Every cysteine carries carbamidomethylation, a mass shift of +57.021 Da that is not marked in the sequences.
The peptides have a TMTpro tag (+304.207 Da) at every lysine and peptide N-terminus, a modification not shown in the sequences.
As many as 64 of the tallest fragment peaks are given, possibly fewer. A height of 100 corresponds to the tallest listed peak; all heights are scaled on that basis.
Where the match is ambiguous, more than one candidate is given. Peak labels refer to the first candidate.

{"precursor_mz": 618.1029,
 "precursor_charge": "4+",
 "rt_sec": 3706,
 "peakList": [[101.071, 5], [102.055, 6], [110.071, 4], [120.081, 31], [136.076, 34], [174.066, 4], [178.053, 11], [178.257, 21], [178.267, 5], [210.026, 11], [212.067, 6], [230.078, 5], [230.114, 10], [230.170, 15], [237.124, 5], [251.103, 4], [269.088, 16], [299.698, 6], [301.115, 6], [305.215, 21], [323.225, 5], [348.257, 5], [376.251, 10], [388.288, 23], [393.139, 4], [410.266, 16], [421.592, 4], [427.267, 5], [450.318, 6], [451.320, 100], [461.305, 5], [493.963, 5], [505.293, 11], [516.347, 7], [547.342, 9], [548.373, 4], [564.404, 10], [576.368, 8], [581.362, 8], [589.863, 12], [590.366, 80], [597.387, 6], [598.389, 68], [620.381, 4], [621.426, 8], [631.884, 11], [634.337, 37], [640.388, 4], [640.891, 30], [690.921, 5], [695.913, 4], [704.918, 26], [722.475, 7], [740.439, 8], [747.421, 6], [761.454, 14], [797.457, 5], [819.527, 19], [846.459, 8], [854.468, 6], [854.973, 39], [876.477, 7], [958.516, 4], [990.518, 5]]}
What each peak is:
- 451.320: y1
- 598.389: y2
- 299.698: y2(2+)
- 761.454: y3
- 876.477: y4
- 990.518: y5
- 376.251: b1
- 505.293: b2
- 634.337: b3
- 747.421: b4
- 590.366: b5(2+)
- 640.891: b6(2+)
- 704.918: b7(2+)
- 740.439: b8(2+)
- 797.457: b9(2+)
- 854.973: b10(2+)
- 581.362: y2-17
- 631.884: b6-18(2+)
- 695.913: b7-18(2+)
- 846.459: b10-17(2+)
- 348.257: a1
- 230.078: int ND
- 230.114: int TQ
- 301.115: int AND
- 393.139: int NDY
- 101.071: immonium Q
- 102.055: immonium E
- 120.081: immonium F
- 136.076: immonium Y
- 305.215: intact tag
Peptide matches:
- AEELKTQANDYFK	0.99
PTMs: only the fixed ones; Chemical formula: C93[13C]21H180N20[15N]6O33; Monoisotopic mass: 2468.3733 Da; Precursor mass error: +3.7 ppm; Bonds covered: 12 of 12; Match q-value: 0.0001; Source protein: Serine/threonine-protein phosphatase 5 (Ppp5c, Q60676); Protein positions: 28-40; Observed mass: 2468.382 Da

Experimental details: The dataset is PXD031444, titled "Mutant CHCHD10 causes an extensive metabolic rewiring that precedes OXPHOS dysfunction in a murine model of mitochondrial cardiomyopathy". The sample derives from Mus musculus. Recorded for this sample: material: heart. Digestion was done with trypsin. Acquired on Orbitrap Fusion Lumos with HCD.